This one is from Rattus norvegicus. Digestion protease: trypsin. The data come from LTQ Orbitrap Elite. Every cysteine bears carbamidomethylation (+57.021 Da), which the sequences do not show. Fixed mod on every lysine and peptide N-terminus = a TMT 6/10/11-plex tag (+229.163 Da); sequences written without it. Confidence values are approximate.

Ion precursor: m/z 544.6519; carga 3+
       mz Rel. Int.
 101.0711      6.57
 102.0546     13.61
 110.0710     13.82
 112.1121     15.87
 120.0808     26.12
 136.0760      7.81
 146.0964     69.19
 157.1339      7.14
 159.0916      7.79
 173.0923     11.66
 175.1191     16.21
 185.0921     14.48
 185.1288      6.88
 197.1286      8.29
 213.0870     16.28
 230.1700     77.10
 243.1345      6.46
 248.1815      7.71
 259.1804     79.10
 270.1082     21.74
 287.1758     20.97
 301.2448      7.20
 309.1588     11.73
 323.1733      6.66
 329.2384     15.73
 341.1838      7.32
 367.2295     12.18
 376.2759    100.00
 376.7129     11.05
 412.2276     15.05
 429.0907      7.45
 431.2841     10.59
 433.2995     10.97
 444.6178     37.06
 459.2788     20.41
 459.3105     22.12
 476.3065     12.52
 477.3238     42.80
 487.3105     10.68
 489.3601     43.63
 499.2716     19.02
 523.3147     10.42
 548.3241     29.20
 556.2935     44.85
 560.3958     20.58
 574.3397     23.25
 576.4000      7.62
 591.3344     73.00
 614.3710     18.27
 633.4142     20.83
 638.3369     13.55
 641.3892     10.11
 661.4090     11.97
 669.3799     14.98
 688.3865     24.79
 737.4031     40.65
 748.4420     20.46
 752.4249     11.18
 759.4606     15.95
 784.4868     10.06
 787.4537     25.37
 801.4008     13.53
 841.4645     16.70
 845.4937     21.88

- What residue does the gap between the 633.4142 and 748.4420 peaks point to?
  A gap of 115.0278 fits aspartate (D), residue mass 115.0269.

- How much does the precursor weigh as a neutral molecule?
  Neutral mass = 3 × (m/z − 1.00728) = 1630.934 Da.

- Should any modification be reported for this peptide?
  Negative.

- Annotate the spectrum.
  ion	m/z
y1 +K	376.2759
y2 +T	477.3238
y4 +GV	633.4142
y5 +D	748.4420
y6 +P	845.4937
b1 +V	329.2384
b2 +F	476.3065
b3 +D	591.3344
b4 +P	688.3865
b5 +V	787.4537
y2-H2O	459.3105
a1	301.2448
a5	759.4606
int PDG	270.1082
immonium F	120.0808
intact tag	230.1700

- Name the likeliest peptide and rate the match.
  VFDPVPDGVTK
Est. probability: 0.99